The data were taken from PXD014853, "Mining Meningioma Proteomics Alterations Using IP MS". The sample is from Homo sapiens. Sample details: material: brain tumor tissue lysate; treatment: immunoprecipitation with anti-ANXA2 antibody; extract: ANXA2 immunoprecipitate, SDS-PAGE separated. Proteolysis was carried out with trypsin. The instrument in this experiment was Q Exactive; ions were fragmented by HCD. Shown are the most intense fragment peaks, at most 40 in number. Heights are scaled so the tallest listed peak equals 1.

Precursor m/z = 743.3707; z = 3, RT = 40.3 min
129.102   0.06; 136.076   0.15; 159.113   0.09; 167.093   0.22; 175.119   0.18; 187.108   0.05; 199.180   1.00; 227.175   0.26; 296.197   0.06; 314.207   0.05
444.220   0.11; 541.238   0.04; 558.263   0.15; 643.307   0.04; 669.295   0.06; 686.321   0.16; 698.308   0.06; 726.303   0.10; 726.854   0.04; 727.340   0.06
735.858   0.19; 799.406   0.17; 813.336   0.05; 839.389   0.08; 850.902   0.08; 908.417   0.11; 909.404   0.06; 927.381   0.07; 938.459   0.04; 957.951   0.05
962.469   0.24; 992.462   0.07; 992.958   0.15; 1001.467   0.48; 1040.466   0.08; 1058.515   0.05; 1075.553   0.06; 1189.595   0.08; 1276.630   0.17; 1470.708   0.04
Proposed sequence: LISVDTEH(cam)SNIYLQNGPDR, good
Calculated monoisotopic mass: 2227.0869 Da | Explained intensity: 83% | Cleavages seen: 14 of 18 | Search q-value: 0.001 | From protein: Ceruloplasmin (CP, P00450) | Residues: 44-62
Annotation: 136.076 [immonium Y]; 159.113 [SV-CO internal]; 175.119 [y1+]; 187.108 [SV internal]; 199.180 [a2+]; 227.175 [b2+]; 296.197 [b3-H2O+]; 314.207 [b3+]; 444.220 [y4+]; 541.238 [y5-NH3+]; 558.263 [y5+]; 669.295 [y6-NH3+]; 686.321 [y6+]; 726.854 [y12-H2O++]; 727.340 [y12-NH3++]; 735.858 [y12++]; 799.406 [y7+]; 850.902 [y14++]; 908.417 [y15++]; 957.951 [y16++]; 962.469 [y8+]; 992.462 [y17-H2O++]; 992.958 [y17-NH3++]; 1001.467 [y17++]; 1075.553 [y9+]; 1189.595 [y10+]; 1276.630 [y11+]; 1470.708 [y12+]